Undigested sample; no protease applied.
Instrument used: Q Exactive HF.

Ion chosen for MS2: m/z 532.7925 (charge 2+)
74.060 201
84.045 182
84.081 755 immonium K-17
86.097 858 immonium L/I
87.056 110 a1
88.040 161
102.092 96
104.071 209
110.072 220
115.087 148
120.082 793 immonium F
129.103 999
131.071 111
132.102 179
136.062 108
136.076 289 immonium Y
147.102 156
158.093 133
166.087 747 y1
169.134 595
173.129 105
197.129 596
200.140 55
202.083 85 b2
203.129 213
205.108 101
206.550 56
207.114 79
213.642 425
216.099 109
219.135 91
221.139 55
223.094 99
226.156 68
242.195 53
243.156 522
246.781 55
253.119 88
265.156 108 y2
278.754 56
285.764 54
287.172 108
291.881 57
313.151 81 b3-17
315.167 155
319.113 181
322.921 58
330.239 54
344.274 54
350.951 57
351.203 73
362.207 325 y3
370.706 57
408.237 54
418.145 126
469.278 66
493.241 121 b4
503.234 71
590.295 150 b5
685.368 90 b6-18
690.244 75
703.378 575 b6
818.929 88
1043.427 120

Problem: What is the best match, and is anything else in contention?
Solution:
  NSKYPLPVF (confidence 0.99)

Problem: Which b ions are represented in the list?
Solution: b2, b4, b5 and b6.

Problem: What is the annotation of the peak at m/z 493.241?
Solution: The annotation at m/z 493.241 is b4, which stands for the first 4 residues (NSKY), charge 1+.

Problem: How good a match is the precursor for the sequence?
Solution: The m/z should be 532.7924 in theory, so the error is +0.2 ppm.

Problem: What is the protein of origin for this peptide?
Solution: C-myc promoter-binding protein (DENND4A, Q7Z401, Homo sapiens), residues 247 to 255.